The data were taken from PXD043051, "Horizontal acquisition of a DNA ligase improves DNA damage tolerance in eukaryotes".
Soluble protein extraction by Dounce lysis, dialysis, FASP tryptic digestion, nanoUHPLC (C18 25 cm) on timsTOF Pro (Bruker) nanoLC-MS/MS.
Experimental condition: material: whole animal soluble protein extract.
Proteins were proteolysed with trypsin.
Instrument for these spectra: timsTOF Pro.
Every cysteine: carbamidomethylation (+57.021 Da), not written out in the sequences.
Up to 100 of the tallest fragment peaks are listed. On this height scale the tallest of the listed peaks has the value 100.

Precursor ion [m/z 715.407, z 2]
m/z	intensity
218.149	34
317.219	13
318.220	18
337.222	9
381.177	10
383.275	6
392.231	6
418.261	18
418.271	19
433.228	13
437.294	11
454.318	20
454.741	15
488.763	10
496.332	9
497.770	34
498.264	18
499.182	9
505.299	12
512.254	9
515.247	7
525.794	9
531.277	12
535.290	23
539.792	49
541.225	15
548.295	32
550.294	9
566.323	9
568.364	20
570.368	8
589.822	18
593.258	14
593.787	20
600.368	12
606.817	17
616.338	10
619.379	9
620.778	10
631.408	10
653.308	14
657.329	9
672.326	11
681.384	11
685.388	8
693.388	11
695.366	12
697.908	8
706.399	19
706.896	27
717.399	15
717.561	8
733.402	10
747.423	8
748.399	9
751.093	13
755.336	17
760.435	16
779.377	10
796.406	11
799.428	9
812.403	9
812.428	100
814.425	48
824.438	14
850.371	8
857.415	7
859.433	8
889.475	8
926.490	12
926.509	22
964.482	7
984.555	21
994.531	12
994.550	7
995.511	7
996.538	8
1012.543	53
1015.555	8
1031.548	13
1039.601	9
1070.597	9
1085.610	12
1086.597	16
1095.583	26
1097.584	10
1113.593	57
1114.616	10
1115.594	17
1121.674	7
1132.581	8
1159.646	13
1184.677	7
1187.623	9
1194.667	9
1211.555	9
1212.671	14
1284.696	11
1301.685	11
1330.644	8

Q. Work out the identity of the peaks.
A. y2 218.149, y3 317.219, y4 418.271, y5 505.299, y7 733.402, b3 383.275, b4 454.318, b5 568.364, b7 812.428, b9 1012.543, b10 1113.593, b11 1212.671, y6-H2O 600.368, b4-NH3 437.294, b8-NH3++ 454.741, b9-H2O 994.531, b9-NH3 995.511, b9-H2O++ 497.770, b9-NH3++ 498.264, b10-H2O 1095.583, b10-H2O++ 548.295, b11-H2O 1194.667, a9 984.555, precursor-H2O++ 706.399, precursor-NH3++ 706.896

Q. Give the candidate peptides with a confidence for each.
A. RLIANEDLSTVAK
Certainty: 99%
Runners-up: none in contention

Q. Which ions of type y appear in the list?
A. y2, y3, y4, y5 and y7.

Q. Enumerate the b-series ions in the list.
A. b3, b4, b5, b7, b9, b10 and b11.

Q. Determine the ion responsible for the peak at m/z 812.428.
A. At m/z 812.428 the ion is b7, which denotes the first 7 residues (RLIANED), charge 1+.